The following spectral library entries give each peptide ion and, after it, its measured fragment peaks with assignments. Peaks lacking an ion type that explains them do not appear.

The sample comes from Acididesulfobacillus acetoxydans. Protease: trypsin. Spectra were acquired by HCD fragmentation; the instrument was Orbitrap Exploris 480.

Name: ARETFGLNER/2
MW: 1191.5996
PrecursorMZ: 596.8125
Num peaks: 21
102.055 14 immonium E
112.088 10 immonium R-NH3
175.120 100 y1
211.120 40 b2-NH3
228.147 12 b2
286.152 12 y2-H2O
340.165 9 b3-NH3
357.191 8 b3
401.182 13 y3-NH3
514.263 29 y4-NH3
552.778 19 y9-NH3 2+
561.290 9 y9 2+
588.310 73 y5
662.328 16 b6
735.384 31 y6
747.418 12 a7
775.416 29 b7
836.430 37 y7
889.455 21 b8
965.473 65 y8
1018.506 41 b9
Est. probability: 0.99